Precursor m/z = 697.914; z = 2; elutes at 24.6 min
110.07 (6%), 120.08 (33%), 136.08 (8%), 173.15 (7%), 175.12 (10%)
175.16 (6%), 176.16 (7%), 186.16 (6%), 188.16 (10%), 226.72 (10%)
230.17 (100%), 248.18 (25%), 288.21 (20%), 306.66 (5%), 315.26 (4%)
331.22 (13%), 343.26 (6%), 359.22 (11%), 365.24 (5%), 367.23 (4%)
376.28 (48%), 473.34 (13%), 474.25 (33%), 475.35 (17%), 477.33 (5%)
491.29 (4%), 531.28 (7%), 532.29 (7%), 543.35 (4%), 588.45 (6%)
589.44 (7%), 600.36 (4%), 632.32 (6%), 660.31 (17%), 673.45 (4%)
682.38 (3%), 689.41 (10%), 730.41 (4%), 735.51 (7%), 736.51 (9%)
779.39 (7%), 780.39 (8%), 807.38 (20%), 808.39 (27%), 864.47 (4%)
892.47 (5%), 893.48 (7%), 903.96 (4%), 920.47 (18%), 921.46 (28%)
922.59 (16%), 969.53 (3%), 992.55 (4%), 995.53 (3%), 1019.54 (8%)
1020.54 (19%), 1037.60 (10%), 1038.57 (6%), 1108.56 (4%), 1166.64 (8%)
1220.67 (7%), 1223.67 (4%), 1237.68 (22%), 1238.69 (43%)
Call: [TMT6plex]-EDGEFLVK[TMT6plex]
Estimated probability: 99%
Modified residues: a TMT 6/10/11-plex tag on the N-terminus and a TMT 6/10/11-plex tag on K8 | Calculated mass: 1393.7859 Da | Matched intensity: 44% | Backbone bonds with an ion: 6 of 7
Interpreted peaks:
ion	m/z
imm F	120.08
cleaved tag	230.17
a1	331.22
b1	359.22
y1	376.28
b2	474.25
y2	475.35
a4	632.32
b4	660.31
precursor-NH3++	689.41
y4	735.51
a5	779.39
b5	807.38
a6	892.47
b6	920.47
b7	1019.54

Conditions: The origin of the sample is Arabidopsis thaliana. Proteins were cut into peptides with trypsin. Spectra were acquired by HCD fragmentation; the instrument was Q Exactive.